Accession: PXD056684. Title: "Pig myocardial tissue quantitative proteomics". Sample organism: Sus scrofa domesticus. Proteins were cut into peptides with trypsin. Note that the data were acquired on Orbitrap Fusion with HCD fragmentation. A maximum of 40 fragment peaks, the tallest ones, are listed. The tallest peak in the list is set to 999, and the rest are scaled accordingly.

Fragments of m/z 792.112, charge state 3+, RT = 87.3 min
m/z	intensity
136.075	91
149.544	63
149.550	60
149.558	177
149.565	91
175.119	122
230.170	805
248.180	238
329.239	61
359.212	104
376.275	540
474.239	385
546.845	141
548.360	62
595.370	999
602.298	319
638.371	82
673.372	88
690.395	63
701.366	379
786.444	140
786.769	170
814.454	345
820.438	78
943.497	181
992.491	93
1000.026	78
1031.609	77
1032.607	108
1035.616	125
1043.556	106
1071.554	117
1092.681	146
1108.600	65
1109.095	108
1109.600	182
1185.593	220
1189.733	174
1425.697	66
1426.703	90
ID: (+229.16)-EDQVLQ(+0.98)QNPPK(+229.16)FDK(+229.16) [good] / (+229.16)-EDQVLQQN(+0.98)PPK(+229.16)FDK(+229.16) [speculative] / (+229.16)-EDQVLQQ(+0.98)NPPK(+229.16)FDK(+229.16) [speculative]
Molecular formula: C98[13C]12H175N22[15N]3O32 | Theoretical neutral mass: 2373.3149 Da | Share of listed intensity explained: 71% | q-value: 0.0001 | Neutral mass: 2373.314 Da | Order not shown by the fragments: P10-K11, F12-D13
Fragment ions for the leading candidate: 595.370 y6^2 | 230.170 intact tag | 376.275 y1 | 474.239 b2 | 701.366 b4 | 814.454 b5 | 602.298 b3 | 1185.593 b8 | 943.497 b6 | 1189.733 y6 | 1092.681 y5 | 546.845 y5^2 | 786.444 precursor-17^3 | 1071.554 b7 | 1043.556 a7 | 359.212 b1 | 673.372 a4 | 638.371 y3 | 1000.026 b13^2